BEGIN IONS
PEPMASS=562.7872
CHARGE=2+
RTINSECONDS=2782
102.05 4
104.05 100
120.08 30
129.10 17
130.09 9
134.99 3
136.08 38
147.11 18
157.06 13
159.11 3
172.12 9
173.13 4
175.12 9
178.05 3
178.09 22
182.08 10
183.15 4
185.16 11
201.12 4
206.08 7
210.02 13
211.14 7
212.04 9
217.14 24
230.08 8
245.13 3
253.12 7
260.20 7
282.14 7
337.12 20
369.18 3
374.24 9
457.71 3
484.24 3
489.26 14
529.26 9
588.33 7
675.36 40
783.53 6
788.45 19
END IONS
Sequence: (ac)-YMLSVDNLK - 0.99
Modifications: acetylation on the N-terminus
Molecular formula: C50H81N11O16S
Theoretical neutral mass: 1123.5583 Da
Share of listed intensity explained: 69%
Backbone bonds with an ion: 8 of 8
Precursor neutral mass: 1123.560 Da
Residues the ladder does not order: none
Fragment annotation: 147.11: y1; 260.20: y2; 374.24: y3; 489.26: y4; 588.33: y5; 675.36: y6; 788.45: y7; 206.08: b1; 337.12: b2; 129.10: y1-H2O; 130.09: y1-NH3; 178.09: a1; 173.13: int(LS-CO); 201.12: int(LS); 217.14: int(ML-CO); 230.08: int(DN); 245.13: int(ML); 104.05: imm M; 136.08: imm Y

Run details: Material from Homo sapiens was analysed. Recorded for this sample: run type: fraction series; material: post-mortem brain tissue; clinical group: dementia; fraction: ERLIC fraction 06. Protease for the digest: trypsin. Acquired with HCD fragmentation.